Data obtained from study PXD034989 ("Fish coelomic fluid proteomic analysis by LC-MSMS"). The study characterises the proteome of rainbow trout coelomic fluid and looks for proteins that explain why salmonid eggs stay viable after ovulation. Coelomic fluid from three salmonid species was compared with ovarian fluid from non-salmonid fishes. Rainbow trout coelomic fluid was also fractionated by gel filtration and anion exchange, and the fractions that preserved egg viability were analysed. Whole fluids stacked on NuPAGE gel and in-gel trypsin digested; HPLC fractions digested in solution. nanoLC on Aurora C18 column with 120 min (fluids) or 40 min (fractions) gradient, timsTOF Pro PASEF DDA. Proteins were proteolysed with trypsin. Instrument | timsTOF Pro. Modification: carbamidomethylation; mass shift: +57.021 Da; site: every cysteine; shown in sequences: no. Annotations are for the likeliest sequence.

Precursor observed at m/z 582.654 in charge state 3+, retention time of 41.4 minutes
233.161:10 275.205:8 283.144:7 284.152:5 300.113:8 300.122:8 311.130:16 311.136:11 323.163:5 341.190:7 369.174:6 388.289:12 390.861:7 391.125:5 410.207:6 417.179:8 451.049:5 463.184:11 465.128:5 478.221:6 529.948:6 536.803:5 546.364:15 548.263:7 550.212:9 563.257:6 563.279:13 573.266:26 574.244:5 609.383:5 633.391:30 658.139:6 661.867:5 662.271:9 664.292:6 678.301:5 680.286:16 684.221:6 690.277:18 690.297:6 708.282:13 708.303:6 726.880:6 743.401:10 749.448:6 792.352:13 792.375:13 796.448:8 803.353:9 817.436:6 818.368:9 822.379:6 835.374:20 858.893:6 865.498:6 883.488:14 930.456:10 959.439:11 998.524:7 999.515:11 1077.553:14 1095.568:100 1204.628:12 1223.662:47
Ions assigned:
- 275.21: y2+
- 388.29: y3+
- 546.36: y5+
- 633.39: y6+
- 796.45: y7+
- 883.49: y8+
- 998.52: y9+
- 1095.57: y10+
- 1223.66: y11+
- 661.87: y12++
- 743.40: y13++
- 1077.55: y10-H2O+
- 233.16: a2+
- 410.21: FYV internal
- 463.18: PDSY internal
- 550.21: PDSYS internal
Peptide: LFYVKPDSYSGTLKK (99%)
PTMs: none; Molecular formula: C83H128N18O23; Calculated monoisotopic mass: 1744.9400 Da; Explained intensity: 43%; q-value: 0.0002; Measured neutral mass: 1744.940 Da